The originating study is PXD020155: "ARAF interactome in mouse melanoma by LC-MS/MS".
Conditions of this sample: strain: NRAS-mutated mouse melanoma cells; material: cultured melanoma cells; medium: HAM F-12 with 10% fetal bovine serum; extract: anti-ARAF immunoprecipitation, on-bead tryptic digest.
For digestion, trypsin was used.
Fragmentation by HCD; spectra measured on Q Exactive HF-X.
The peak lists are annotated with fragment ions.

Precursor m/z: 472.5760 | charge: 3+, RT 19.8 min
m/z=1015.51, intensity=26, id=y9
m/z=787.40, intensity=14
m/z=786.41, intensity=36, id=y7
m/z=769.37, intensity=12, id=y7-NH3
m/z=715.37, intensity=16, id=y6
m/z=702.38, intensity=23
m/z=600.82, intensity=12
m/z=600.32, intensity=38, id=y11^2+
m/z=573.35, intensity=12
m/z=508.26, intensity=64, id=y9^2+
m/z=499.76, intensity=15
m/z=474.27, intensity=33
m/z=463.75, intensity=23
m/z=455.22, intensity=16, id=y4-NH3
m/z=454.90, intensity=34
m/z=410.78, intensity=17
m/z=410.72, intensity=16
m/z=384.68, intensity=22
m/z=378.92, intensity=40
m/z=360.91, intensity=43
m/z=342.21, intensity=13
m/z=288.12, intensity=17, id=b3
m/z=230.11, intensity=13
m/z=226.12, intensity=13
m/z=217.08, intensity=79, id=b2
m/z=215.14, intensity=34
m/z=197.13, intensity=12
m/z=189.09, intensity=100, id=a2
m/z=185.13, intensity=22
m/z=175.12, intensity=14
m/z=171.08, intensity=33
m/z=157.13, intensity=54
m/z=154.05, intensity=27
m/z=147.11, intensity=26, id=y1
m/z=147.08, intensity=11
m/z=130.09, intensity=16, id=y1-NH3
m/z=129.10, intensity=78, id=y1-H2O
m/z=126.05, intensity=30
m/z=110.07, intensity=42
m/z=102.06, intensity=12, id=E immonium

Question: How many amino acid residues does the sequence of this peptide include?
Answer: The peptide has 13 residues.

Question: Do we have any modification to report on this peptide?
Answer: No, none to report.

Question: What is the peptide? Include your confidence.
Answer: SEAITQADKPNNK
ID confidence: near certain, 99%

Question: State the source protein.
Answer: Inhibitor of growth protein 1 (Ing1, Q9QXV3), residues 136 to 148.

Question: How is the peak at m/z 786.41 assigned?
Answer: Peak at m/z 786.41, assigned y7: the last 7 residues (ADKPNNK), charge 1+.